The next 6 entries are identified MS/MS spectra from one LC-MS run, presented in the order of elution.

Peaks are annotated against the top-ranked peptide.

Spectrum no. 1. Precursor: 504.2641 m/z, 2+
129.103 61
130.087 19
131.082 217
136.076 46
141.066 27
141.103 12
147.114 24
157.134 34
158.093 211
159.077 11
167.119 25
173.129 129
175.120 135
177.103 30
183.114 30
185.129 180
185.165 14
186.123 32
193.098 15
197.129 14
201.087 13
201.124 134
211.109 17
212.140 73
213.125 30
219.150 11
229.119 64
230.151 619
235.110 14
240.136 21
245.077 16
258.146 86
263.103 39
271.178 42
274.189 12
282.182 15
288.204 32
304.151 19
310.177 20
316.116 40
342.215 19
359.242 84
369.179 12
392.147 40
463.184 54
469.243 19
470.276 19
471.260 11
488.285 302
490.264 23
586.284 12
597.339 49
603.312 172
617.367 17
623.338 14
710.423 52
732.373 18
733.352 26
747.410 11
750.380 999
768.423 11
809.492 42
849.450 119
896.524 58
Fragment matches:
175.120,y1 +R
288.204,y2 +I
359.242,y3 +A
488.285,y4 +E
603.312,y5 +D
750.380,y6 +F
849.450,y7 +V
159.077,b1 +[+57.0215]-T
258.146,b2 +V
158.093,y1-NH3
271.178,y2-NH3
342.215,y3-NH3
470.276,y4-H2O
471.260,y4-NH3
586.284,y5-NH3
732.373,y6-H2O
733.352,y6-NH3
240.136,b2-H2O
131.082,a1
230.151,a2
157.134,int. AI-CO
185.129,int. AI
201.087,int. EA
235.110,int. FD-CO
245.077,int. DE
263.103,int. FD
316.116,int. DEA
392.147,int. FDE
463.184,int. FDEA
Matches:
1. [+57.0215]-TVFDEAIR	highly likely, 85%
Elemental formula: C44H70N12O15
Intensity explained: 75%

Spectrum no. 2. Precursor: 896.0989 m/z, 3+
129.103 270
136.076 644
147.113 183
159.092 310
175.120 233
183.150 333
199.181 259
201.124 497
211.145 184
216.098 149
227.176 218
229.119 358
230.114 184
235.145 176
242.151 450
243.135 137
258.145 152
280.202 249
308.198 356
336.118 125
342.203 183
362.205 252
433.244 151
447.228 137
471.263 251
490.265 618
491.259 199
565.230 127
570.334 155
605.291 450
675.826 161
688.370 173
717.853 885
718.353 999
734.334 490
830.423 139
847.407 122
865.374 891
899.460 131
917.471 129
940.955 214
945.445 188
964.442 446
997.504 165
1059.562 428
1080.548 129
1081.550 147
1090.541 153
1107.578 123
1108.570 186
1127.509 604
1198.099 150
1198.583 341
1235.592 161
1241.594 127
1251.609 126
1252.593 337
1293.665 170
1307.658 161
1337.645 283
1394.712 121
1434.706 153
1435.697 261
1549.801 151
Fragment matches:
147.113,y1 +K
362.205,y3 +SQ
433.244,y4 +A
490.265,y5 +G
605.291,y6 +N[+0.9840]
734.334,y7 +E
865.374,y8 +M
964.442,y9 +V
1127.509,y10 +Y
1337.645,y12 +PI
1434.706,y13 +P
717.853,y13(2+)
227.176,b2 +LL
342.203,b3 +N[+0.9840]
688.370,b6 +FAQ
917.471,b8 +TQ
1080.548,b9 +Y
1252.593,b11 +GD
129.103,y1-H2O
258.145,y2-NH3
471.263,b4-H2O
899.460,b8-H2O
199.181,a2
183.150,int. PI-CO
201.124,int. LN[+0.9840]-CO
211.145,int. PI
216.098,int. SQ
229.119,int. LN[+0.9840]
230.114,int. QT
308.198,int. PPI
336.118,int. YGD
447.228,int. LN[+0.9840]FA
570.334,int. PPIYV
136.076,immonium Y
718.353,y13(2+) 13C
1081.550,b9 13C
1435.697,y13 13C
Matches:
1. LLN[+0.9840]FAQTQYGDPPIYVMEN[+0.9840]GASQK	highly likely, 95%
Elemental formula: C120H180N28O40S
Intensity explained: 70%

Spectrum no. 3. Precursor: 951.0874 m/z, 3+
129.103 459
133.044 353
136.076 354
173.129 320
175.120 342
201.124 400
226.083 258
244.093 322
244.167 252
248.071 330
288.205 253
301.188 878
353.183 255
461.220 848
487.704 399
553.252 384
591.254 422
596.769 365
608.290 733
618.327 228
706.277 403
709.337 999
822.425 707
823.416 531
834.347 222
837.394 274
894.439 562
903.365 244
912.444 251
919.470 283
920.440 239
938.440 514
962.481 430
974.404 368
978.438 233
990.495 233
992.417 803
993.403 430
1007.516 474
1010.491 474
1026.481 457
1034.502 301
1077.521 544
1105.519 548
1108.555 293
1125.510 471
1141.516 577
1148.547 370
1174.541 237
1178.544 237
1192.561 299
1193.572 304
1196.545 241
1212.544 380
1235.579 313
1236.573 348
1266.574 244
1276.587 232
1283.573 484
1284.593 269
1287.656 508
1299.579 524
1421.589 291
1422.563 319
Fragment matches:
244.167,y2 +PK
301.188,y3 +G
461.220,y4 +C[+57.0215]
608.290,y5 +F
709.337,y6 +T
822.425,y7 +L
1026.481,y9 +GM[+15.9949]
1141.516,y10 +D
1212.544,y11 +A
1299.579,y12 +S
591.254,b5
706.277,b6 +D
834.347,b7 +Q
992.417,b9 +SA
129.103,y1-H2O
962.481,y9-CH4SO
1148.547,y11-CH4SO
1235.579,y12-CH4SO
903.365,b8-H2O
894.439,b9-H3PO4
974.404,b9-H2O
1007.516,b10-H3PO4
1421.589,b13-H2O
1422.563,b13-NH3
173.129,int. LS-CO
201.124,int. LS
244.093,int. DQ
248.071,int. SC[+57.0215]
133.044,immonium C(cam)
1236.573,y12-CH4SO 13C
Matches:
1. LPS[+79.9663]NVDQSALSC[+57.0215]SLSADGM[+15.9949]LTFC[+57.0215]GPK	highly likely, 85%
Elemental formula: C115H188N31O45PS3
Intensity explained: 55%

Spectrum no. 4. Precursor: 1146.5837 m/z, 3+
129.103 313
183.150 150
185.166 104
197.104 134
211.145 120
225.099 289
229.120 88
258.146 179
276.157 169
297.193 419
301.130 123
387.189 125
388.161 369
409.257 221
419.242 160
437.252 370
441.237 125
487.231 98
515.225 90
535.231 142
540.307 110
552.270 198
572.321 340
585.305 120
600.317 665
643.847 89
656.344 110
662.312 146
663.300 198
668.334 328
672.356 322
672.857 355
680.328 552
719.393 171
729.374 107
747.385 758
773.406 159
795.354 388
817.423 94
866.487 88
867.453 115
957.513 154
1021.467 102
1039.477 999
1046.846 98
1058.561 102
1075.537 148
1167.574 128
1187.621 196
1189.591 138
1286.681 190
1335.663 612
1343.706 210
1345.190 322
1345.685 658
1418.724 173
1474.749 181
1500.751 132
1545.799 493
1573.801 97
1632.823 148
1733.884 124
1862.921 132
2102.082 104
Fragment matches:
276.157,y2 +EK
552.270,y4 +FE
680.328,y5 +Q
795.354,y6 +N[+0.9840]
1039.477,y8 +PF
1167.574,y9 +K
1335.663,y11 +PA
668.334,y11(2+)
1545.799,y13 +PL
773.406,y13(2+)
1632.823,y14 +S
1733.884,y15 +T
867.453,y15(2+)
1862.921,y16 +E
1075.537,y19(2+) +GMV
1189.591,y21(2+) +EV
1345.190,y24(2+) +PLT
1418.724,y25(2+) +F
437.252,b4
600.317,b5 +Y
747.385,b6 +F
957.513,b8 +PL
1058.561,b9 +T
1187.621,b10 +E
1286.681,b11 +V
643.847,b11(2+)
1343.706,b12 +G
672.356,b12(2+)
1474.749,b13 +M
1573.801,b14 +V
129.103,y1-H2O
258.146,y2-H2O
387.189,y3-H2O
662.312,y5-H2O
663.300,y5-NH3
1021.467,y8-H2O
419.242,b4-H2O
729.374,b6-H2O
585.305,b10-H2O(2+)
185.166,a2
409.257,a4
572.321,a5
719.393,a6
183.150,int. PL-CO
197.104,int. SH-CO
211.145,int. PL
225.099,int. SH
229.120,int. EV
297.193,int. PAK
301.130,int. HY
388.161,int. SHY
441.237,int. PLTE
487.231,int. VSHY
535.231,int. SHYF
540.307,int. PLTEV
656.344,int. PAKPFN[+0.9840]
672.857,b12(2+) 13C
1345.685,y24(2+) 13C
Matches:
1. IVSHYFPLTEVGMVETSPLPAKPFN[+0.9840]QFEEK via the M+2 peak	highly likely, 90%
Elemental formula: C160H239N35O47S
Intensity explained: 96%

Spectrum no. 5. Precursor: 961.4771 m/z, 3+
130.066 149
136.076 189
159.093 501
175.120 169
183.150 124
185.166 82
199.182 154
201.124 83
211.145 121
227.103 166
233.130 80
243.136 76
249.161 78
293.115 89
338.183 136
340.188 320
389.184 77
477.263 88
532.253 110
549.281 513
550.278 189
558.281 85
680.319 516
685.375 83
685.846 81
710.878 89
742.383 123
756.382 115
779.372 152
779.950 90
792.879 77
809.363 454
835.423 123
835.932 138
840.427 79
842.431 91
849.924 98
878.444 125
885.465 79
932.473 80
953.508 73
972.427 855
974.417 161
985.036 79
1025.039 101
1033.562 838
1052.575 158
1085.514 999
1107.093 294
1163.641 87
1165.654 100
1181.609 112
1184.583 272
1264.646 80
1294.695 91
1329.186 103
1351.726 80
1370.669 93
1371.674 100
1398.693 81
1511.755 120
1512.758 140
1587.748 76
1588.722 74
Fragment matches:
175.120,y1 +R
338.183,y2 +Y
549.281,y4 +PN
680.319,y5 +M
809.363,y6 +E
972.427,y7 +Y
1085.514,y8 +L
1184.583,y9 +V
1370.669,y10 +W
211.145,b2 +LP
340.188,b3 +E
953.508,b8
477.263,b8(2+)
1052.575,b9 +V
1165.654,b10 +L
1294.695,b11 +E
1351.726,b12 +G
1511.755,b13 +C[+57.0215]
756.382,b13(2+)
532.253,y4-NH3
840.427,b14-H2O(2+)
183.150,a2
201.124,int. SL
227.103,int. PE
243.136,int. EI
293.115,int. YE
136.076,immonium Y
159.093,immonium W
1371.674,y10 13C
1512.758,b13 13C
Matches:
1. LPEIYSLHVLEGC[+57.0215]WVLYEMPNYR via the M+1 peak	almost certain, 99%
Elemental formula: C134H197N31O36S2
Intensity explained: 61%

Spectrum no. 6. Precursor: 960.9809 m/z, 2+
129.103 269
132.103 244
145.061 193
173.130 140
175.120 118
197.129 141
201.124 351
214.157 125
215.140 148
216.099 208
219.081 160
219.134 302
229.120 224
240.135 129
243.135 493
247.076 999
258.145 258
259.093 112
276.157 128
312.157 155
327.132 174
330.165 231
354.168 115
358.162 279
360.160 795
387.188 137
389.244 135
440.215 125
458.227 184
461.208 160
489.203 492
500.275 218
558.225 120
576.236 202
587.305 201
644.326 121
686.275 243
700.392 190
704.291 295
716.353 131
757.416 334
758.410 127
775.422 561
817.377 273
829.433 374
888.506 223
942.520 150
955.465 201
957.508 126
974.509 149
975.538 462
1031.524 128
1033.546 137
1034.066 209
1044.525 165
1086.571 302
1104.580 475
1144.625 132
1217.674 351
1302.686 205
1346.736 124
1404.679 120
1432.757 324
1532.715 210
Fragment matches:
132.103,y1 +L
219.134,y2 +S
276.157,y3 +G
389.244,y4 +L
775.422,y7 +KEE
888.506,y8 +L
975.538,y9 +S
1104.580,y10 +E
1217.674,y11 +I
1432.757,y13 +SQ
247.076,b2 +MD
360.160,b3 +L
489.203,b4 +E
576.236,b5 +S
704.291,b6 +Q
817.377,b7 +I
1532.715,b13
201.124,y2-H2O
258.145,y3-H2O
500.275,y5-H2O
757.416,y7-H2O
1086.571,y10-H2O
829.433,y15-NH3(2+)
558.225,b5-H2O
219.081,a2
461.208,a4
145.061,int. GS
215.140,int. LE-CO
216.099,int. SQ
229.120,int. DL
243.135,int. LE
259.093,int. EE
312.157,int. LES-H2O
330.165,int. LES
358.162,int. DLE
387.188,int. KEE
458.227,int. LESQ
Matches:
1. MDLESQIESLKEELGSL	almost certain, 99%
Elemental formula: C81H137N19O32S
Intensity explained: 73%

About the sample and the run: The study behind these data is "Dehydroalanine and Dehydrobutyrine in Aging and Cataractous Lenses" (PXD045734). The sample originates from Homo sapiens. The sample: material: lens fiber cells; extract: urea-insoluble fraction; lens region: inner nucleus. Proteins were proteolysed with trypsin. Instrument used: Q Exactive. Fragmentation used: HCD.